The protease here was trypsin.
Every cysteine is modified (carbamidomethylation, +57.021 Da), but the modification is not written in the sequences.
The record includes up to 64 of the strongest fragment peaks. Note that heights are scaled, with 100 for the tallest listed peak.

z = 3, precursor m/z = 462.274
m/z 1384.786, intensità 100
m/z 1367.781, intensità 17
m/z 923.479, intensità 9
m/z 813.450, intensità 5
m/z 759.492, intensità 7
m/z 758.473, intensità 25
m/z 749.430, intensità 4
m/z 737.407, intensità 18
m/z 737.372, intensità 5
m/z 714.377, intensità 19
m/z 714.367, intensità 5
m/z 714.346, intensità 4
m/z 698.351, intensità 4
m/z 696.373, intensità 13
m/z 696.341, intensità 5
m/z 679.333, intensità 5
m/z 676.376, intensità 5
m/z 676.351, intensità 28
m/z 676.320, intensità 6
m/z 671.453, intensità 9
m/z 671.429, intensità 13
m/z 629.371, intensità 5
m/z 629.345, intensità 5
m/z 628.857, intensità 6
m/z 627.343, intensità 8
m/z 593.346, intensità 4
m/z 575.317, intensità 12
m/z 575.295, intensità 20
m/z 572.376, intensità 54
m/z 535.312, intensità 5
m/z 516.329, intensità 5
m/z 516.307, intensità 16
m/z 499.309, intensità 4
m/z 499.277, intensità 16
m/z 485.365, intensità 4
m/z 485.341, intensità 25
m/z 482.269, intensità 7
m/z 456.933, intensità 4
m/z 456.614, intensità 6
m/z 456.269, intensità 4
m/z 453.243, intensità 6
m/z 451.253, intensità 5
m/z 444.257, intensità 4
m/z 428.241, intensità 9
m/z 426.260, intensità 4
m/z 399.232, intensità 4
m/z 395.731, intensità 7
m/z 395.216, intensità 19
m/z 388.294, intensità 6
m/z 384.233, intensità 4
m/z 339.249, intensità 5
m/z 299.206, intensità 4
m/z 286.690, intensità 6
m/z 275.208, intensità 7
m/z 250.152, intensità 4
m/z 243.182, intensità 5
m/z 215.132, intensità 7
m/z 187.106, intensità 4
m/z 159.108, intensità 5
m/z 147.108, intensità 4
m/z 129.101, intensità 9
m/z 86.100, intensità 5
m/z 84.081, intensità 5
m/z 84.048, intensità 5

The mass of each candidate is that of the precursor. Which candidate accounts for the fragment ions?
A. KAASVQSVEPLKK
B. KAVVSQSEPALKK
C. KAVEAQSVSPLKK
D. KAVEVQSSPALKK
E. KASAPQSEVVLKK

C, sequence KAVEAQSVSPLKK. Matches (b and y ions) = 6 for A, 6 for B, 15 for C, 6 for D and 5 for E.

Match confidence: 99%
What each peak is: 275.208 (y2), 388.294 (y3), 485.341 (y4), 572.376 (y5), 286.690 (y5++), 671.453 (y6), 758.473 (y7), 593.346 (y11++), 628.857 (y12++), 299.206 (b3), 250.152 (b5++), 627.343 (b6), 714.377 (b7), 813.450 (b8), 499.277 (b10++), 129.101 (y1-H2O), 482.269 (b5-NH3), 696.373 (b7-H2O), 456.269 (precursor-H2O+++), 84.081 (immonium K-NH3)